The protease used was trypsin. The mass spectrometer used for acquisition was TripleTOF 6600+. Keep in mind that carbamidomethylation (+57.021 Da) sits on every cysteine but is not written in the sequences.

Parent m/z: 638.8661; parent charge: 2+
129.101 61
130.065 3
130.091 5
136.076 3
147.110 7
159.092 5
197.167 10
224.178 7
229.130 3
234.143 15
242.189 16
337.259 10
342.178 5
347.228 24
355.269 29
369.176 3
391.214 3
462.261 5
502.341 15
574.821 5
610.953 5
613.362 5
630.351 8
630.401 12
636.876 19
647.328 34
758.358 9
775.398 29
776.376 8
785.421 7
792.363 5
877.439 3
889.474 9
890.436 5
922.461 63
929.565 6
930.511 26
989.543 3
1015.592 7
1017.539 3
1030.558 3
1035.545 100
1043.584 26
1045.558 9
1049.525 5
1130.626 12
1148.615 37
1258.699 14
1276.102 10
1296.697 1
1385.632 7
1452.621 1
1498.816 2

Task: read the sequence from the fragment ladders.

With a charge of 2+, the precursor at m/z 638.8661 amounts to 1275.718 Da as a neutral molecule.

y series, C-terminal end first, starting from the mass of water plus a proton (19.018):
y1 147.110: +128.092 = K
y2 234.143: +87.033 = S
y3 347.228: +113.085 = L/I
y4 462.261: +115.033 = D
y6 647.328: +185.067 = maybe A + N, or G + Q; order not shown
y7 775.398: +128.070 = Q
y8 922.461: +147.063 = F
y9 1035.545: +113.084 = L/I
y10 1148.615: +113.070 = L/I
Subtracting the last y ion from MH+: 128.11 = K

b series, N-terminal residue first, counted from a proton (1.007):
b2 242.189: +241.182 = maybe K + L/I; order not shown
b3 355.269: +113.080 = L/I
b4 502.341: +147.072 = F
b5 630.401: +128.060 = Q
b? 930.511: +300.110 = maybe H + Y, or N + W; order not shown
b? 1043.584: +113.073 = L/I
b? 1130.626: +87.042 = S
From the last b ion up to MH+ less water: 128.09 = K

Partial sequence: KLLFQ[185.067 Da]DLSK. Read L as L or I.

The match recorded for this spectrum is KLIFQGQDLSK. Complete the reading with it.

185.067 Da is GQ, whose residues add up to 185.080.
Whole peptide: calculated 1275.719 Da, measured 1275.718.

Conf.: 0.99
What each peak is: 147.110 (y1) | 234.143 (y2) | 347.228 (y3) | 462.261 (y4) | 647.328 (y6) | 775.398 (y7) | 922.461 (y8) | 1035.545 (y9) | 1148.615 (y10) | 574.821 (y10²⁺) | 242.189 (b2) | 355.269 (b3) | 502.341 (b4) | 630.401 (b5) | 930.511 (b8) | 1043.584 (b9) | 1130.626 (b10) | 129.101 (y1-H2O) | 758.358 (y7-NH3) | 1017.539 (y9-H2O) | 224.178 (b2-H2O) | 337.259 (b3-H2O) | 613.362 (b5-NH3) | 1015.592 (a9) | 630.351 (prec-NH3²⁺)